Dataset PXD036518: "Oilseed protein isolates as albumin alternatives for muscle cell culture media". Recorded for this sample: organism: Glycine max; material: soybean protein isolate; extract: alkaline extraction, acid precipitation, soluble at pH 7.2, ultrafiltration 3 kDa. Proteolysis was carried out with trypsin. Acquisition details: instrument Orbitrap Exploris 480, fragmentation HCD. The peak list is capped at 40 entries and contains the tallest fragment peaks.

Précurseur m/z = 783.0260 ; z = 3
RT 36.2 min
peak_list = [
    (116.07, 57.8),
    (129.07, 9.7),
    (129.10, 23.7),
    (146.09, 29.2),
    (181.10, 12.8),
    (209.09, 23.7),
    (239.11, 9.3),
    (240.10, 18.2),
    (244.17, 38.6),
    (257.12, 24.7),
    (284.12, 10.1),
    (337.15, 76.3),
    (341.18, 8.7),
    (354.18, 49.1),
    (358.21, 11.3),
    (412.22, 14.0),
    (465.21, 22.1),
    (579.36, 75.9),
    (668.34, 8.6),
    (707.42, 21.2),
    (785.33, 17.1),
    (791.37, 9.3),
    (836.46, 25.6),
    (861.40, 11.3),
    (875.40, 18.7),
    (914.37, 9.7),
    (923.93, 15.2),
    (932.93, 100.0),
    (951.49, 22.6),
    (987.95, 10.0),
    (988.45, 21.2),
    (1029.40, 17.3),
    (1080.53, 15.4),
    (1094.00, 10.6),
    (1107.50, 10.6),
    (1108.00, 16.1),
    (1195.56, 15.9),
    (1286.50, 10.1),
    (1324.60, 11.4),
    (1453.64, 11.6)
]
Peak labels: 116.07 y1 +P | 579.36 y5 | 707.42 y6 +Q | 836.46 y7 +E | 951.49 y8 +D | 1080.53 y9 +E | 1195.56 y10 +D | 1324.60 y11 +E | 1453.64 y12 +E | 791.37 y13++ +K | 932.93 y16++ +PGE | 875.40 y15-H2O++ | 923.93 y16-H2O++ | 987.95 y17-H2O++ | 988.45 y17-NH3++ | 209.09 b2-H2O | 337.15 b3-H2O | 465.21 b4-H2O | 1107.50 b19-H2O++ | 1108.00 b19-NH3++ | 257.12 int. QQ | 284.12 int. PGE | 354.18 int. PQQ | 412.22 int. PGEK
Suggested sequence: EPQQPGEKEEDEDEQPRPIP
Est. probability: 99%
Modifications: none | Chemical formula: C98H151N27O40 | Precursor mass error: -2.1 ppm | Share of listed intensity explained: 73% | Backbone bonds with an ion: 11 of 19 | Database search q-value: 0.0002 | Cleavage: one end was not made by the enzyme